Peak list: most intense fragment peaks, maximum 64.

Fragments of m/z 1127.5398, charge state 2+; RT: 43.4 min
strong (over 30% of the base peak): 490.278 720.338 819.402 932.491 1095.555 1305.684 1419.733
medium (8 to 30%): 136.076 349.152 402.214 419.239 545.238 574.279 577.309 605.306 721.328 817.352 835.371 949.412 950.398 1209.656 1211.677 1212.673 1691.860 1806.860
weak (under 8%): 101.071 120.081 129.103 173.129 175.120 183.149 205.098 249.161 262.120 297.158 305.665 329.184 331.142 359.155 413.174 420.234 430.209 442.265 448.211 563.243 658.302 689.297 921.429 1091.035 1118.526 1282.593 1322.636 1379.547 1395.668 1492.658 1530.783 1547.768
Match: GFGSVN(deam)GSQNPLYIVDDAPFR
Confidence in the match: highly likely
Mods: deamidation on N6
Calculated monoisotopic mass: 2253.0702 Da
Share of listed intensity explained: 76%
Bonds covered: 16 of 20
Taxon: Cellulophaga lytica
Precursor neutral mass: 2253.065 Da
Stretches of unproven order: G1-F2, G7-S8, P11-L12, P19-F20
Labelled peaks: 101.071 is imm(Q), 120.081 is imm(F), 136.076 is imm(Y), 175.120 is y1, 205.098 is b2, 262.120 is b3, 331.142 is b4-H2O, 349.152 is b4, 359.155 is internal-GSVN(deam), 402.214 is y3-NH3, 419.239 is y3, 430.209 is b5-H2O, 448.211 is b5, 490.278 is y4, 545.238 is b6-H2O, 563.243 is b6, 605.306 is y5, 689.297 is b8-H2O, 720.338 is y6, 817.352 is b9-H2O, 819.402 is y7, 835.371 is b9, 932.491 is y8, 949.412 is b10, 1095.555 is y9, 1118.526 is p-H2O++, 1305.684 is y11, 1419.733 is y12, 1530.783 is y13-NH3, 1547.768 is y13, 1691.860 is y15, 1806.860 is y16

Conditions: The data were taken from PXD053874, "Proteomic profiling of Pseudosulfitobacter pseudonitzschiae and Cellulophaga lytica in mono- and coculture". Species listed for the study: Cellulophaga lytica and Pseudosulfitobacter pseudonitzschiae. Recorded for this sample: material: cells from agar colonies; medium: RMAR agar (1.2% agar). The peptides come from proteins digested with trypsin. The measurements used Orbitrap Exploris 480 as the mass spectrometer and HCD for fragmentation.